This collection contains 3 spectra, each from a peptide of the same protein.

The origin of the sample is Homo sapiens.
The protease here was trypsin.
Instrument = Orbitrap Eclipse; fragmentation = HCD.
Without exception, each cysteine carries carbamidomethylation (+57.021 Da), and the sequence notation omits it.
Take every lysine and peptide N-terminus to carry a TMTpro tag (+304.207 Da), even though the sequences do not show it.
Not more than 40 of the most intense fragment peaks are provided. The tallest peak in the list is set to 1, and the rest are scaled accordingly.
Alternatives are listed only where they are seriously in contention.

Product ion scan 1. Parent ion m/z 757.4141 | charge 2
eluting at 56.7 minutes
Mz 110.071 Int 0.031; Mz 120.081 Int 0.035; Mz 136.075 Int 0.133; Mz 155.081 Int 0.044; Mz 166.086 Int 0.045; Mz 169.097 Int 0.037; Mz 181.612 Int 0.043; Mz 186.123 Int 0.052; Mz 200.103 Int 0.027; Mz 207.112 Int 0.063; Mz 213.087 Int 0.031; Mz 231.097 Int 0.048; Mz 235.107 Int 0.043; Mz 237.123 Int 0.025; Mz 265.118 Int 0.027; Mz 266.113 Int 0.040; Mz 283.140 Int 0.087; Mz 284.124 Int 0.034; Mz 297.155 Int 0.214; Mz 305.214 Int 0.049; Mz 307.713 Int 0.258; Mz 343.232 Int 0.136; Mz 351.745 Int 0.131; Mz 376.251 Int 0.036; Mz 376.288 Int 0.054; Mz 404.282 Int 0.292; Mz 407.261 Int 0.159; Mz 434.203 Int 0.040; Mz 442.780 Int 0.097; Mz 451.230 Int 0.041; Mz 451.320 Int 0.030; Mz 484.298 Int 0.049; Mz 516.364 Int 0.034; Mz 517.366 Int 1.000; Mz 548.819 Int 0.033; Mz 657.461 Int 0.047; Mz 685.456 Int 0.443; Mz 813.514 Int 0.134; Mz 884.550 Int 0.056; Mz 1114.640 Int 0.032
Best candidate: VLPAQATEYAF (firm, 99%)
Assigned peaks:
  120.081 immonium F
  136.075 immonium Y
  166.086 y1
  169.097 int(PA)
  200.103 int(AQ)
  207.112 int(YA-CO)
  213.087 int(TE-H2O)
  231.097 int(TE)
  235.107 int(YA)
  237.123 y2
  297.155 int(PAQ)
  305.214 whole tag
  376.288 a1
  404.282 b1
  517.366 b2
  657.461 a4
  685.456 b4
  813.514 b5
  884.550 b6
  1114.640 b8

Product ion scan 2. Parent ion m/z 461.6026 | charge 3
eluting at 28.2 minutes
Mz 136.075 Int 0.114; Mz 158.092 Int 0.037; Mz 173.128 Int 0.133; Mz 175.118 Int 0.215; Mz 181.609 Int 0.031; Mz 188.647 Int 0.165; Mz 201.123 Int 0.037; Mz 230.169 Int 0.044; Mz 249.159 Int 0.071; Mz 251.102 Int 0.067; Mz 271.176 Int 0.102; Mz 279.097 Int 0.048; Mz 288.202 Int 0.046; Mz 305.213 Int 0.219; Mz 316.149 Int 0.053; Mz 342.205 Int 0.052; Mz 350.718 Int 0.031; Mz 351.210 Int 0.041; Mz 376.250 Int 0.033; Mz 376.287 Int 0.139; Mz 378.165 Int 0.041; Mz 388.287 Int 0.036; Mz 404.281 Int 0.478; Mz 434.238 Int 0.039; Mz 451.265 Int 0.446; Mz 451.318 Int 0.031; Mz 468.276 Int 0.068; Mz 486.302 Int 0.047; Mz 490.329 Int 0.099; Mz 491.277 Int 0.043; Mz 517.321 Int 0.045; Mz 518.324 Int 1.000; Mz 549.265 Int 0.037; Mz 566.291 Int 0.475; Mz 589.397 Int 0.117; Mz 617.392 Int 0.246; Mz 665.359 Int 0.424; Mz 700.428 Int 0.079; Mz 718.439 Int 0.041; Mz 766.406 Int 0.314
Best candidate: VNVTVDYIR (firm, 99%)
Assigned peaks:
  136.075 immonium Y
  158.092 y1-NH3
  173.128 int(VT-CO)
  175.118 y1
  201.123 int(VT)
  251.102 int(DY-CO)
  271.176 y2-NH3
  279.097 int(DY)
  288.202 y2
  305.213 whole tag
  316.149 int(TVD)
  376.287 a1
  378.165 int(VDY)
  404.281 b1
  434.238 y3-NH3
  451.265 y3
  490.329 a2
  518.324 b2
  549.265 y4-NH3
  566.291 y4
  589.397 a3
  617.392 b3
  665.359 y5
  700.428 b4-H2O
  718.439 b4
  766.406 y6

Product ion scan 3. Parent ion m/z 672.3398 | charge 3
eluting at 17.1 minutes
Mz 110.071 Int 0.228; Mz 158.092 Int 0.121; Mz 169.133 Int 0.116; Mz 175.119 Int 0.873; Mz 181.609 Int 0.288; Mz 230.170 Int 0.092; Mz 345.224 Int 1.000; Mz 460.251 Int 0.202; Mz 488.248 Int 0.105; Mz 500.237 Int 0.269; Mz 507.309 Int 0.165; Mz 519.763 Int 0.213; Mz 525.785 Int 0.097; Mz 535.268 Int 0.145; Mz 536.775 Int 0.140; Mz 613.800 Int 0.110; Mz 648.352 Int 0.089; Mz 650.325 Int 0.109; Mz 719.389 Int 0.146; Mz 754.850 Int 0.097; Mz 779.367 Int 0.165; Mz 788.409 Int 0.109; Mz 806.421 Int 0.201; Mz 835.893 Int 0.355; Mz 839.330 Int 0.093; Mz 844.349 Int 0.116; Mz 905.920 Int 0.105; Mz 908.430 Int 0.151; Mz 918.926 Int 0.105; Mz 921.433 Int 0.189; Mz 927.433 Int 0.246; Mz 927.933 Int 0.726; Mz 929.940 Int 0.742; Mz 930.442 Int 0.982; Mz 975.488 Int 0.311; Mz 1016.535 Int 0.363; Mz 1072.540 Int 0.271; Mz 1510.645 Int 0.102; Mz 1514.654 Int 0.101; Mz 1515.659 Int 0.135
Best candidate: N[Deamidated]DIASHPPVEGSYAPR (good, 85%)
Assigned peaks:
  110.071 immonium H
  158.092 y1-NH3
  175.119 y1
  488.248 y9++
  535.268 b2
  536.775 y10++
  648.352 b3
  650.325 y6
  719.389 b4
  779.367 y7
  788.409 b5-H2O
  806.421 b5
  975.488 y9
  1072.540 y10

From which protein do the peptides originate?
Staphylococcal nuclease domain-containing protein 1 (SND1, Q7KZF4).

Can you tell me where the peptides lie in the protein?
VNVTVDYIR (415-423), NDIASHPPVEGSYAPR (716-731), VLPAQATEYAF (788-798).

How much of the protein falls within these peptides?
Out of 910 residues, 36; that is 4%.